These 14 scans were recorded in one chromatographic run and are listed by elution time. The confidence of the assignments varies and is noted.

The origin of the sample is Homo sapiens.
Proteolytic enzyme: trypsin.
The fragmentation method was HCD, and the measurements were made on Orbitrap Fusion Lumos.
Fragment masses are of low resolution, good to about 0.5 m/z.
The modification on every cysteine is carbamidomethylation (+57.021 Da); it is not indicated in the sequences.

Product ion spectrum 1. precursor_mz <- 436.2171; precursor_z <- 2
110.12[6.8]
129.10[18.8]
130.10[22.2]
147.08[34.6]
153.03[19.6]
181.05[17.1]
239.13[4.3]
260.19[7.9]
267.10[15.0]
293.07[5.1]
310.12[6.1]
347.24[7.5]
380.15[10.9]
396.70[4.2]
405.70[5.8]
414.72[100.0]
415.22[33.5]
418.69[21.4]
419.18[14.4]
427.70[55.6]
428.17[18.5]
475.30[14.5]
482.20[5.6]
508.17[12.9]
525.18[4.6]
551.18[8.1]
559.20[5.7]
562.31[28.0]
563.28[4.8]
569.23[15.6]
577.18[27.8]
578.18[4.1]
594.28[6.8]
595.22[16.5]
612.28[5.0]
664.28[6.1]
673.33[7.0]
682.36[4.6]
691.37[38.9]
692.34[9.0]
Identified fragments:
- 147.08: y1
- 260.19: y2
- 347.24: y3
- 475.30: y5
- 562.31: y6
- 691.37: y7
- 181.05: b1
- 310.12: b2
- 525.18: b5
- 612.28: b6
- 129.10: y1-H2O
- 130.10: y1-NH3
- 673.33: y7-H2O
- 293.07: b2-NH3
- 380.15: b3-NH3
- 594.28: b6-H2O
- 153.03: a1
- 427.70: prec-H2O++
- 428.17: prec-NH3++
- 110.12: imm. H
- 563.28: y6 M+1
- 692.34: y7 M+1
Peptide matches:
#1 [Carbamyl]-HESGASIK (prob. 90%)
Molecular formula: C35H58N12O14 | Error: +0.1 ppm | Bond coverage: 6 of 7 | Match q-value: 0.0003 | From protein: Heterogeneous nuclear ribonucleoprotein K (HNRNPK, P61978) | Precursor neutral mass: 870.420 Da

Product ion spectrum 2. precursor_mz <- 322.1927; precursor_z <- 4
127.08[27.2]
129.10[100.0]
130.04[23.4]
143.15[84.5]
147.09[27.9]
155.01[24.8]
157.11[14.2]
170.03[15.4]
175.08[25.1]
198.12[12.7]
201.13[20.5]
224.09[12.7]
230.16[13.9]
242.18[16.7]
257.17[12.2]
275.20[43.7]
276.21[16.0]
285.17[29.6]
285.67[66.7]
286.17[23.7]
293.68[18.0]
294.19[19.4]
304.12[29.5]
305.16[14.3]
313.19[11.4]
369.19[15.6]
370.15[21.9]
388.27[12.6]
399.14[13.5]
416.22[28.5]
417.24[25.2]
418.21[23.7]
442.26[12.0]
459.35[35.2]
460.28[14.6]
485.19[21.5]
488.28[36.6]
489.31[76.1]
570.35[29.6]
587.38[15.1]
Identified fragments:
- 147.09: y1
- 459.35: y4
- 587.38: y5
- 143.15: b1
- 230.16: b2
- 293.68: b5++
- 129.10: y1-H2O
- 201.13: y2-NH3
- 570.35: b10++ or y5-NH3
- 460.28: y4 M+1
Peptide matches:
#1 [Carbamyl]-VSQLDIQIKAK (prob. 70%)
#2 KLQATVQELQK (prob. 10%)
#3 anything else (prob. 20%)
More than one peptide fits the precursor and some of the fragments.
Precursor neutral mass: 1284.742 Da

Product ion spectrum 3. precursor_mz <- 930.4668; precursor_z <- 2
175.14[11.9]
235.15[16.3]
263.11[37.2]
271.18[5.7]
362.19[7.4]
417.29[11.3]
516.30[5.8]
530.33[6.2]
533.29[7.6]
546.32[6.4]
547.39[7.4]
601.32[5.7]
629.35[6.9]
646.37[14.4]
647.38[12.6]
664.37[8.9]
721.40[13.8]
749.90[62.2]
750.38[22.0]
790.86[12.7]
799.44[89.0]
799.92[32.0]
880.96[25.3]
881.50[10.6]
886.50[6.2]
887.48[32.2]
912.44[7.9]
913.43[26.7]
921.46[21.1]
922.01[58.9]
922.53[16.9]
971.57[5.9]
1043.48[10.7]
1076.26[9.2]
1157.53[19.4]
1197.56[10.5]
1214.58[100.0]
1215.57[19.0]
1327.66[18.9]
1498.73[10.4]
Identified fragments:
- 175.14: y1
- 417.29: y3
- 546.32: y4
- 647.38: y5
- 1043.48: y9
- 1157.53: y10
- 1214.58: y11
- 1327.66: y12
- 664.37: y12++
- 721.40: y13++
- 1498.73: y14
- 749.90: y14++
- 880.96: y16++
- 263.11: b2
- 362.19: b3
- 533.29: b5
- 646.37: b6
- 912.44: y8-NH3
- 1197.56: y11-NH3
- 516.30: b5-NH3
- 913.43: b9-H2O
- 971.57: b10-NH3
- 235.15: a2
- 799.44: y15++ or b8-H2O
- 921.46: prec-H2O++
- 1215.57: y11 M+1
Peptide matches:
#1 VYVGNLGNNGN[Ammonia-loss]KTELER (prob. 50%)
#2 VYVGNLGNN[Ammonia-loss]GNKTELER (prob. 15%)
#3 VYVGNLGN[Ammonia-loss]NGNKTELER (prob. 10%)
#4 anything else (prob. 25%)
The peaks do not settle the modification site.
Precursor neutral mass: 1858.919 Da

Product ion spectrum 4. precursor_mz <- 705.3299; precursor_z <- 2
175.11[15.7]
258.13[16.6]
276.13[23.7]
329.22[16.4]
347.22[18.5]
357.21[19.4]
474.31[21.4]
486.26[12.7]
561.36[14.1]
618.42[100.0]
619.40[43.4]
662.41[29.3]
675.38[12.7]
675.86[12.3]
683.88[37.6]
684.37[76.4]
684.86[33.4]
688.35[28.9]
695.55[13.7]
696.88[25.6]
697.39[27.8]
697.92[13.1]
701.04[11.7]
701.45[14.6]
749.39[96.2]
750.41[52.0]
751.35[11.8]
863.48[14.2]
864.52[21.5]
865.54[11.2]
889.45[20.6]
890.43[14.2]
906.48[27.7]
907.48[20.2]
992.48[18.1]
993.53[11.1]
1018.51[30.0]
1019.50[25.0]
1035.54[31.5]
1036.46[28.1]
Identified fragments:
- 175.11: y1
- 474.31: y4
- 561.36: y5
- 618.42: y6
- 749.39: y7
- 906.48: y8
- 1035.54: y9
- 276.13: b3
- 889.45: y8-NH3
- 1018.51: y9-NH3
- 258.13: b3-H2O
- 357.21: b4-H2O
- 486.26: b5-H2O
- 347.22: a4
- 619.40: y6 M+1
- 750.41: y7 M+1
- 890.43: y8-NH3 M+1
- 907.48: y8 M+1
Peptide matches:
#1 MGSVER[Deamidated]MGSGIER (prob. 90%)
Molecular formula: C55H96N18O21S2 | Error: +1.0 ppm | Bond coverage: 8 of 12 | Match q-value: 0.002 | From protein: Heterogeneous nuclear ribonucleoprotein M (HNRNPM, P52272) | Precursor neutral mass: 1408.645 Da

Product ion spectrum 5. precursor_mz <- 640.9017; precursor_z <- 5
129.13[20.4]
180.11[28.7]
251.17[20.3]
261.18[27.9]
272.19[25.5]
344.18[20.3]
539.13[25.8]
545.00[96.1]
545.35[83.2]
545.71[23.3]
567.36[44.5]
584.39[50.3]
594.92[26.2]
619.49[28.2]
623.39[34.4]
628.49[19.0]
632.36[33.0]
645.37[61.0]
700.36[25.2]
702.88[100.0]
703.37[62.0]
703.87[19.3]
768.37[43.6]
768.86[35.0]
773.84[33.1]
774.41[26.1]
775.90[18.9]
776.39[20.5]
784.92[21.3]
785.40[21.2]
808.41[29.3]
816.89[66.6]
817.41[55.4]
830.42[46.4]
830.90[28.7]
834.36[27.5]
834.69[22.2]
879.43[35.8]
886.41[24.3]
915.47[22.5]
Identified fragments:
- 915.47: y7
- 594.92: y10++
- 645.37: y11++
- 702.88: y12++
- 768.37: y13++
- 816.89: y14++
- 545.00: y14+++
- 584.39: b6
- 784.92: b14++
- 129.13: y1-H2O
- 775.90: b14-H2O++
Peptide matches:
#1 QVNGNAVQLKEEEEPMDTSSVTHTEHYK (prob. 90%)
Molecular formula: C134H210N38O51S | Error: -0.2 ppm | Bond coverage: 7 of 27 | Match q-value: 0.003 | From protein: Heterogeneous nuclear ribonucleoprotein R (HNRNPR, O43390) | Precursor neutral mass: 3199.472 Da | Peptide ends: one end was not made by the enzyme

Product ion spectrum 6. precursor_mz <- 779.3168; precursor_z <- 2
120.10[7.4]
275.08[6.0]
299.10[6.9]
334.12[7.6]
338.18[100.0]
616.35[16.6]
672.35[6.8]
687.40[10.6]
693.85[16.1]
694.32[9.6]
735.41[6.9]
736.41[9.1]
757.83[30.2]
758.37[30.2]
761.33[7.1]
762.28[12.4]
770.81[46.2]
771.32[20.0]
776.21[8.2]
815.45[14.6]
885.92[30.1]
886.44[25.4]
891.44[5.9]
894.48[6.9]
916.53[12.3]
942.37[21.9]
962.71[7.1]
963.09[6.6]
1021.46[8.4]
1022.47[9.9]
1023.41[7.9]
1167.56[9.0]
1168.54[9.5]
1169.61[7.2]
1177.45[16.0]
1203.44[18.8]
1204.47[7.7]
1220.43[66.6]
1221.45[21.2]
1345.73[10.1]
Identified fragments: nothing assigned
Peptide matches: not identified
Precursor neutral mass: 1556.619 Da

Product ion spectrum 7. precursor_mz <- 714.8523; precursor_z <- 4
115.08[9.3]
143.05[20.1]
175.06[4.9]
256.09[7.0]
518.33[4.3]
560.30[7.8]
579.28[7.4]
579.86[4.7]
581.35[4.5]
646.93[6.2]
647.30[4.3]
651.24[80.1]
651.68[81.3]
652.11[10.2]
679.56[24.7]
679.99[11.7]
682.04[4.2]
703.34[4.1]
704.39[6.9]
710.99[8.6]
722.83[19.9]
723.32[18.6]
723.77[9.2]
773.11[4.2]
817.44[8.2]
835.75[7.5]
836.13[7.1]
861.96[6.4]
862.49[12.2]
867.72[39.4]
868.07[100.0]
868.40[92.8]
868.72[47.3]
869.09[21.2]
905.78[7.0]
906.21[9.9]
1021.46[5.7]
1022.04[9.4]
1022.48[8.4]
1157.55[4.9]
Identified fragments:
- 175.06: y1
- 518.33: y4
- 703.34: y6
- 817.44: y7
- 581.35: y10++
- 722.83: y13++
- 1021.46: y18++
- 835.75: y22+++
- 868.07: y23+++
- 905.78: y24+++
- 143.05: b1
- 256.09: b2
- 115.08: a1
Peptide matches:
#1 [Carbamyl]-VLPGMHHPIQMKPADSEKNNAVEDR (prob. 40%)
#2 anything else (prob. 60%)
Precursor neutral mass: 2855.380 Da

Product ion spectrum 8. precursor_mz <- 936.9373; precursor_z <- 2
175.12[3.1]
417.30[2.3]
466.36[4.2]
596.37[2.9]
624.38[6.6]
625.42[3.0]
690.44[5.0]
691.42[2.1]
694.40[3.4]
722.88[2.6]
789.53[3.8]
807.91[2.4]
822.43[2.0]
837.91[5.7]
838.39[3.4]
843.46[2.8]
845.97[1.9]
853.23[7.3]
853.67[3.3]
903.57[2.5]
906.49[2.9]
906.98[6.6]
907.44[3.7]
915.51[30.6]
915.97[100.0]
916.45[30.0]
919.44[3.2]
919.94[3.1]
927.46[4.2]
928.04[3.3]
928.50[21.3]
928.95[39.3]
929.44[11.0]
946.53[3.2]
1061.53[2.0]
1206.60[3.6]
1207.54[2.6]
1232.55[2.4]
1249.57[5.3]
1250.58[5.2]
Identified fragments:
- 175.12: y1
- 417.30: y3
- 690.44: y6
- 789.53: y7
- 946.53: y8
- 1061.53: y9
- 1249.57: y11
- 624.38: b7
- 927.46: b10
- 1232.55: y11-NH3
- 596.37: a7
- 928.04: prec-H2O++
- 691.42: y6 M+1
- 1250.58: y11 M+1
Peptide matches:
#1 MGAGLGHGMDR[Deamidated]VGSEIER (prob. 40%)
#2 anything else (prob. 60%)
Precursor neutral mass: 1871.860 Da

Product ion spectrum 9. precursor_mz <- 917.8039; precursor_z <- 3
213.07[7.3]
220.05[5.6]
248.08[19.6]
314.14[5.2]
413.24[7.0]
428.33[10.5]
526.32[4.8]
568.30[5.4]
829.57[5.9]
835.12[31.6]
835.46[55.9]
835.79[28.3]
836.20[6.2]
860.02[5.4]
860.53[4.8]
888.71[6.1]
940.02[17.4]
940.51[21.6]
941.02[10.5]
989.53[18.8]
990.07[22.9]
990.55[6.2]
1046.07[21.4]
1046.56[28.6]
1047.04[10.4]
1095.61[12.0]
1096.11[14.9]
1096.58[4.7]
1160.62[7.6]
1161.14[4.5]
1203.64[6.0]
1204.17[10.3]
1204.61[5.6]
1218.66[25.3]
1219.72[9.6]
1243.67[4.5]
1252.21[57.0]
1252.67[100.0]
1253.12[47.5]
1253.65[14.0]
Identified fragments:
- 860.02: y16++
- 940.02: y17++
- 989.53: y18++
- 1046.56: y19++
- 1095.61: y20++
- 1160.62: y21++
- 1203.64: y22++
- 1252.67: y23++
- 835.46: y23+++
- 888.71: y24+++
- 248.08: b2
- 220.05: a2
Peptide matches:
#1 SCPSEVLVCTTSPDRPGPPTRPLVK picked at isotope +1 (prob. 40%)
#2 anything else (prob. 60%)
Precursor neutral mass: 2750.390 Da (M+1 peak)

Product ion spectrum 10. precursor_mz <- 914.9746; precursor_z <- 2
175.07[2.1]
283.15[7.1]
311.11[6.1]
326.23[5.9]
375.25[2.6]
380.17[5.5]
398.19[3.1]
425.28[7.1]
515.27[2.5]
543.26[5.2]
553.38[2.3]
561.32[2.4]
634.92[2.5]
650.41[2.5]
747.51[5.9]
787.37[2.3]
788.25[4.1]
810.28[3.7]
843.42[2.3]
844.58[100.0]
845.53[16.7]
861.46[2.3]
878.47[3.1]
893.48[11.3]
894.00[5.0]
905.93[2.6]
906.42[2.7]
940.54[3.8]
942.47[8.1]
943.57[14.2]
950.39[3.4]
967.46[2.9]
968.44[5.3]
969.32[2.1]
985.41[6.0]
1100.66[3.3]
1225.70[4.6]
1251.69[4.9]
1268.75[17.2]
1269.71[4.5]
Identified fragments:
- 175.07: y1
- 553.38: y5
- 650.41: y6
- 747.51: y7
- 844.58: y8
- 943.57: y9
- 1100.66: y10
- 1268.75: y12
- 634.92: y12++
- 311.11: b2
- 398.19: b3
- 561.32: b4
- 985.41: b8
- 1251.69: y12-NH3
- 380.17: b3-H2O
- 543.26: b4-H2O
- 967.46: b8-H2O
- 968.44: b8-NH3
- 283.15: a2
- 905.93: prec-H2O++
- 845.53: y8 M+1
- 969.32: b8-NH3 M+1
- 1269.71: y12 M+1
Peptide matches:
#1 M[Oxidation]YSYPAR[Deamidated]VPPPPPIAR (prob. 90%)
Molecular formula: C85H129N21O22S | Error: +0.3 ppm | Bond coverage: 10 of 15 | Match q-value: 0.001 | From protein: Heterogeneous nuclear ribonucleoproteins C1/C2 (HNRNPC, P07910) | Precursor neutral mass: 1827.935 Da

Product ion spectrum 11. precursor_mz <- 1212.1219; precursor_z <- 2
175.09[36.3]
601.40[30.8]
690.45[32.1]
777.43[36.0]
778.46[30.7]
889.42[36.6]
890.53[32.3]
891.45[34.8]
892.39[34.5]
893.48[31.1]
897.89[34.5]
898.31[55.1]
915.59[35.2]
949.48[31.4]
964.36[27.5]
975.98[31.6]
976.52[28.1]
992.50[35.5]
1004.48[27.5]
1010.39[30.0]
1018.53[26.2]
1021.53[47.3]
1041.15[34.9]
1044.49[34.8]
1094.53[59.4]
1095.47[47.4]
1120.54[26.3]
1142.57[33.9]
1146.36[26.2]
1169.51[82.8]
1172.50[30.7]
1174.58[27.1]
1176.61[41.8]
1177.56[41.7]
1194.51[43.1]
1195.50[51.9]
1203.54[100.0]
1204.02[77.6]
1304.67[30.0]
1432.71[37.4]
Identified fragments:
- 175.09: y1
- 915.59: y8
- 1174.58: y10
- 975.98: y16++
- 1120.54: b9
- 1146.36: y19-H2O++
- 601.40: y5 or b5
Peptide matches:
#1 LTEEKYQVEQCVNEASIIIR picked at isotope +1 (prob. 85%)
#2 anything else (prob. 15%)
Molecular formula: C104H172N28O36S | Bond coverage: 5 of 19 | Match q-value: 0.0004 | From protein: Spermatid perinuclear RNA-binding protein (STRBP, Q96SI9) | Precursor neutral mass: 2422.229 Da (M+1 peak)

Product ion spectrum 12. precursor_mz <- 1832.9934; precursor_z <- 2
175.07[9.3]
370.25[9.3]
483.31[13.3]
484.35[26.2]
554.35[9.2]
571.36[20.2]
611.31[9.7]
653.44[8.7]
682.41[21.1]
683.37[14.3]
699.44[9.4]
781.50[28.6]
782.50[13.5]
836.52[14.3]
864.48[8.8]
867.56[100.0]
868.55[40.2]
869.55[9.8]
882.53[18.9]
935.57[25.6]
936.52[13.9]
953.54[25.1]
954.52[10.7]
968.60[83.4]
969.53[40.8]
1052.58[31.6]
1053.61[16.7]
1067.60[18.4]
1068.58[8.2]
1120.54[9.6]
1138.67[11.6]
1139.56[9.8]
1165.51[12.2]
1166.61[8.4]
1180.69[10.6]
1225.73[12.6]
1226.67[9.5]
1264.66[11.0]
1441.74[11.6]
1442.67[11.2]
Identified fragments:
- 175.07: y1
- 484.35: y4
- 571.36: y5
- 699.44: y6
- 867.56: y8
- 968.60: y9
- 1067.60: y10
- 1138.67: y11
- 1225.73: y12
- 1441.74: y14
- 370.25: b4
- 483.31: b5
- 611.31: b6
- 682.41: b7
- 781.50: b8
- 882.53: b9
- 953.54: b10
- 1052.58: b11
- 1180.69: b12
- 554.35: y5-NH3
- 864.48: b9-H2O
- 935.57: b10-H2O
- 1264.66: b13-NH3
- 782.50: b8 M+1
- 868.55: y8 M+1
- 954.52: b10 M+1
- 969.53: y9 M+1
- 1053.61: b11 M+1
- 1068.58: y10 M+1
- 1139.56: y11 M+1
- 1226.67: y12 M+1
- 1442.67: y14 M+1
Peptide matches:
#1 AQAVLQAVTAVQTANTPLSGTTVSESAVTPAQSPVLR picked at isotope +1 (prob. 85%)
#2 anything else (prob. 15%)
Molecular formula: C157H267N45O55 | Bond coverage: 19 of 36 | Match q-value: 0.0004 | From protein: Polypyrimidine tract-binding protein 2 (PTBP2, Q9UKA9) | Precursor neutral mass: 3663.972 Da (M+1 peak)

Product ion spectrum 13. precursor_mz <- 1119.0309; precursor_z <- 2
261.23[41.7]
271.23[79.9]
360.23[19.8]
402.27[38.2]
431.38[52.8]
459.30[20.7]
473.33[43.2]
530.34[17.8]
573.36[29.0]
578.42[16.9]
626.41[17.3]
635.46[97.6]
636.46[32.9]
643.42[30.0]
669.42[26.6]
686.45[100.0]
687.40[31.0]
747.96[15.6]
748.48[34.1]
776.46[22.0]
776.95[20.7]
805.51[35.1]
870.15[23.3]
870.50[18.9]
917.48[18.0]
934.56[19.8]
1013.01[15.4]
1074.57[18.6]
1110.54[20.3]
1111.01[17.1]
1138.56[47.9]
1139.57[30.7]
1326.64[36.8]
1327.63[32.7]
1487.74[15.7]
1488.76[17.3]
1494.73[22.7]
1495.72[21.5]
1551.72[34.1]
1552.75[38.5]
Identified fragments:
- 261.23: y2
- 431.38: y4
- 578.42: y5
- 635.46: y6
- 748.48: y7
- 805.51: y8
- 934.56: y9
- 1138.56: y11
- 1326.64: y13
- 1494.73: y15
- 747.96: y15++
- 1551.72: y16
- 776.46: y16++
- 271.23: b3
- 402.27: b4
- 459.30: b5
- 573.36: b6
- 686.45: b7
- 917.48: y9-NH3
- 626.41: y12-H2O++
- 669.42: b7-NH3
- 636.46: y6 M+1
- 687.40: b7 M+1
- 1139.57: y11 M+1
- 1327.63: y13 M+1
- 1495.72: y15 M+1
- 1552.75: y16 M+1
Peptide matches:
#1 [Carbamyl]-GIGMGNIGPAGMGM[Oxidation]EGIGFGINK (prob. 80%)
#2 [Carbamyl]-GIGMGNIGPAGM[Oxidation]GMEGIGFGINK (prob. 5%)
#3 anything else (prob. 15%)
The peaks do not settle the modification site.
From protein: Heterogeneous nuclear ribonucleoprotein M (HNRNPM, P52272) | Precursor neutral mass: 2236.047 Da

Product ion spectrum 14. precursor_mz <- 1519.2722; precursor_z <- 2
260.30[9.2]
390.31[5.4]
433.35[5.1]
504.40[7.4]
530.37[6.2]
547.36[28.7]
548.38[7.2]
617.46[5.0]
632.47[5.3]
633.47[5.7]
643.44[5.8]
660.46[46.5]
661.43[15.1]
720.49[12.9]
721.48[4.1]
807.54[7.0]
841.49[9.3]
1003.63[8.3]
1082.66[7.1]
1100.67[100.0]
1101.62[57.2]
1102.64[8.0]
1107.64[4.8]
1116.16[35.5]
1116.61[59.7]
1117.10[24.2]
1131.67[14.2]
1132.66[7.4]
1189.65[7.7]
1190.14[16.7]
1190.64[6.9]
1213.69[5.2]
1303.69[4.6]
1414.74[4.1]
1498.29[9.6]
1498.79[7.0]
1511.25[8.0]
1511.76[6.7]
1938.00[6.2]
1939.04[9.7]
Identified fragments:
- 260.30: y2
- 504.40: y4
- 633.47: y5
- 720.49: y6
- 1003.63: y9
- 1100.67: y10
- 1213.69: y11
- 1414.74: y13
- 1116.16: y21++
- 1189.65: y22++
- 433.35: b3
- 547.36: b4
- 660.46: b5
- 807.54: b6
- 1938.00: b17
- 1082.66: y10-H2O
- 530.37: b4-NH3
- 643.44: b5-NH3
- 632.47: a5
- 1131.67: a10
- 548.38: b4 M+1
- 661.43: b5 M+1
- 721.48: y6 M+1
- 1101.62: y10 M+1
Peptide matches:
#1 [Carbamyl]-NFQNIFPPSATLHLSNIPPSVSEEDLK (prob. 40%)
#2 anything else (prob. 60%)
Precursor neutral mass: 3036.530 Da